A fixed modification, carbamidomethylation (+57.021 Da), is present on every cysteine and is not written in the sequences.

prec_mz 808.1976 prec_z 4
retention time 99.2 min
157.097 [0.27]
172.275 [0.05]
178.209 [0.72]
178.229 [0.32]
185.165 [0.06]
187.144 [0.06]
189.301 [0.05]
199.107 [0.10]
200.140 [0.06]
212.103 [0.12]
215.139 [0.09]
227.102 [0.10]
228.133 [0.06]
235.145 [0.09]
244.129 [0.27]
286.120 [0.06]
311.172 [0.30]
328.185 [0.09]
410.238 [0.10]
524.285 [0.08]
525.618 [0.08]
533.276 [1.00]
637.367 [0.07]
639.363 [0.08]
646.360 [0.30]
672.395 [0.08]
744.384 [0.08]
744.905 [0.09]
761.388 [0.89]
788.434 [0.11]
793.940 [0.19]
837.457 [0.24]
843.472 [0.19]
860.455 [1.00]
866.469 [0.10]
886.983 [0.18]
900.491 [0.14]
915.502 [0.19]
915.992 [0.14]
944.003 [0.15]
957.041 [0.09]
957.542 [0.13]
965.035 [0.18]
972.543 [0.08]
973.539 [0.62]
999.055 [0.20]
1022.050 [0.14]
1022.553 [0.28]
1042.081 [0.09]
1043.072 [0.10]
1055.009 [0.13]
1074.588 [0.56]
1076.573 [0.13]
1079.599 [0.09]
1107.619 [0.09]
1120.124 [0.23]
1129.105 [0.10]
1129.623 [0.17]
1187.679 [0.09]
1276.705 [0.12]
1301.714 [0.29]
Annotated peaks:
- 533.276: y5
- 646.360: y6 +L
- 761.388: y7 +D
- 860.455: y8 +V
- 973.539: y9 +L
- 1074.588: y10 +T
- 1187.679: y11 +L
- 1301.714: y12 +N
- 793.940: y28^4
- 157.097: b2 +GV
- 244.129: b3 +S
- 915.502: b16^2
- 965.035: b17^2 +V
- 1022.050: b18^2 +N
- 1120.124: b20-18^2
- 187.144: int LT-28
- 199.107: int PE-28
- 200.140: int NL-28
- 212.103: int PN
- 215.139: int LT
- 227.102: int PE
- 228.133: int NL
- 286.120: int PGM
- 311.172: int PNV
- 328.185: int LVD
- 410.238: int PNVV
- 524.285: int PNVVN
- 637.367: int PNVVNL
- 1022.553: b18^2 M+1
Peptide: GVSPEPIHLK(gg)IFSPNVVNLTLVDLPGMTK (very likely, 90%)
Modified residues: a diglycine remnant of ubiquitin on K10 | Chemical formula: C147H241N37O42S | Monoisotopic mass: 3228.7581 Da | Matched intensity: 64% | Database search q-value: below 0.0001 | Protein: Dynamin-1-like protein (DNM1L, O00429) | Taxon: Homo sapiens | Residues whose order the peaks leave open: P4-V16, P25-K29

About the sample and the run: The analysed material came from Homo sapiens. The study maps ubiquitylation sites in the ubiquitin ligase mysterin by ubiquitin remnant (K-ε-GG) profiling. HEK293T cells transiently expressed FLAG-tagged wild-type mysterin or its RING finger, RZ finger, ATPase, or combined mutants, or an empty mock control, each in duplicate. Sample details: strain: HEK293T; material: cells; genotype: mysterin wild type overexpression; extract: K-ε-GG ubiquitin remnant peptide enrichment. The digest was prepared with trypsin. Spectra from Orbitrap Fusion Lumos, fragmentation method HCD.